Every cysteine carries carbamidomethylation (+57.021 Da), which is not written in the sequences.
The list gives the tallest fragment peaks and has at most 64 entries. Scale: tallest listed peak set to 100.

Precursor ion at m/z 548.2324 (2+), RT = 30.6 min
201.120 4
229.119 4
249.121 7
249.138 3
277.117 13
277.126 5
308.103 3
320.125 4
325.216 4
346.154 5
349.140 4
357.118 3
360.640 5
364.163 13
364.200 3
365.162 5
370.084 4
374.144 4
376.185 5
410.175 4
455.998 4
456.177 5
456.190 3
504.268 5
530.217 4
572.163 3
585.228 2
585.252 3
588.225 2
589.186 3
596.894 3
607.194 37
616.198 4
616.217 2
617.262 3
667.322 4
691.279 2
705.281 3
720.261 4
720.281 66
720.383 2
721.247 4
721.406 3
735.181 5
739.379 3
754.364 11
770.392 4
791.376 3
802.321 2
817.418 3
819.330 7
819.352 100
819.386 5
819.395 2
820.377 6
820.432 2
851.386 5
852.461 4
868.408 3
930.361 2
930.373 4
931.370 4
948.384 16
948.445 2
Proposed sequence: FEVLY[+79.9663]CGK 99%
Modified residues: phosphorylation on Y5
Formula: C47H71N10O16PS
Precursor error: -0.5 ppm
Stretches of unproven order: C6-K8
Interpreted peaks:
- 720.281: y5
- 607.194: y4
- 948.384: y7
- 364.163: y3
- 277.117: b2
- 249.121: a2
- 376.185: b3
- 346.154: y3-H2O
- 360.640: y5++
- 229.119: EV internal
- 931.370: y7-H2O isotope
- 930.373: y7-H2O
- 410.175: y6++
- 357.118: LY[+79.9663] internal
- 456.190: VLY[+79.9663] internal
- 589.186: y4-H2O
- 585.228: EVLY[+79.9663] internal
- 802.321: y6-NH3
- 616.217: VLY[+79.9663]C internal

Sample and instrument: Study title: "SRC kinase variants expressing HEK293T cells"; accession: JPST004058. Organism: Homo sapiens. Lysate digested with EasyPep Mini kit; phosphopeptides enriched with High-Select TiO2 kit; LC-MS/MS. Sample details: strain: HEK293T; material: cell lysate; extract: TiO2 phosphopeptide enrichment. The peptides come from proteins digested with trypsin.